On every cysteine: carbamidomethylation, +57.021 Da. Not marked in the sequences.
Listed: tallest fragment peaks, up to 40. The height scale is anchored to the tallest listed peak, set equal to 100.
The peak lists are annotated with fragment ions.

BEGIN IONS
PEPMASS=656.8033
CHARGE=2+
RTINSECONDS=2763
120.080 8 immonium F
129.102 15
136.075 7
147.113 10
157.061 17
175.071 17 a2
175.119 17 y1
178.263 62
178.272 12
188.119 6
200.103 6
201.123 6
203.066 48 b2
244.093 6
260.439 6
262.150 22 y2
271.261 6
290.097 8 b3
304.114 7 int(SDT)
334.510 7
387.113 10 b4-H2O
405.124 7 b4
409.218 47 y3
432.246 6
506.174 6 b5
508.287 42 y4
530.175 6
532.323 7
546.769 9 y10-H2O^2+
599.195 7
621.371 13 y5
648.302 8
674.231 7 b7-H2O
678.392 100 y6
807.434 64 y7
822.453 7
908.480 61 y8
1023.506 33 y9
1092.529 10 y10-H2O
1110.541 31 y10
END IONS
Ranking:
1) SDSDTEGLVFSR (0.99)
Theoretical neutral mass: 1311.5943 Da | Precursor error: -1.7 ppm | Intensity explained: 73% | Backbone bonds with an ion: 10 of 11 | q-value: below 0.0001 | Source protein: Erythrocyte membrane protein band 4.1 like 1 (EPB41L1, A0A2I3M5V1) | Location: 1327-1338 | Order not fixed by the main ion series: S1-D2

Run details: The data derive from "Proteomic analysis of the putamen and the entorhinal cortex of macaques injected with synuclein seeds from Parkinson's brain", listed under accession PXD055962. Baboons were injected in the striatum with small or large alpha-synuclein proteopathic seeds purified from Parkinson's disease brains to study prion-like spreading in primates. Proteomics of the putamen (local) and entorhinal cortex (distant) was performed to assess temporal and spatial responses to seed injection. Sample details: organism: Papio (baboon). The protein sample was treated with trypsin for digestion. Which instrument and fragmentation? Orbitrap Fusion Lumos and HCD.